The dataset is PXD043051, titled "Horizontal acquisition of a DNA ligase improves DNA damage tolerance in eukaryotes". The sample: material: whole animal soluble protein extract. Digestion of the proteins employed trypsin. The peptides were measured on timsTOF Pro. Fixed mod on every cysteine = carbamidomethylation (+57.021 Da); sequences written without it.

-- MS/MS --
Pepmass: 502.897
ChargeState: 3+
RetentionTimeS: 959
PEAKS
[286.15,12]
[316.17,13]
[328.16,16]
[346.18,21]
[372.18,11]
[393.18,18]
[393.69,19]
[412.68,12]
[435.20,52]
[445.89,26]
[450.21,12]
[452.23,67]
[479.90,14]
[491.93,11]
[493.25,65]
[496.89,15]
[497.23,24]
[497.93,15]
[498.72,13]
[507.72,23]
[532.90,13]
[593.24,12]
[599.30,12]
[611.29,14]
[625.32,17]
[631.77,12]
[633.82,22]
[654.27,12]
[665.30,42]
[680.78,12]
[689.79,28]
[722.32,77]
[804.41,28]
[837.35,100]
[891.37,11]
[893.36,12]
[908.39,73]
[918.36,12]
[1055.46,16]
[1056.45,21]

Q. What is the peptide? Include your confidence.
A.
1. KAN[+0.9840]HFADGGDFGNR - 0.95

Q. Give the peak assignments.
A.
- y(8), 837.35
- y(7), 722.32
- y(9), 908.39
- b(4), 452.23
- y(4), 493.25
- b(4)-NH3, 435.20
- y(6), 665.30
- y(13)++, 689.79
- precursor-NH3+++, 497.23
- b(10)++, 507.72
- y(3), 346.18
- b(7)++, 393.18
- y(10), 1055.46
- precursor-H2O+++, 496.89
- b(10)-H2O++, 498.72
- b(9)++, 450.21
- y(12)++, 654.27
- b(5), 599.30
- b(8)-H2O++, 412.68
- y(13)-H2O++, 680.78
- y(9)-NH3, 891.37

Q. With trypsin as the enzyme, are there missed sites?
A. Missed cleavages: 1; C-terminal to K1.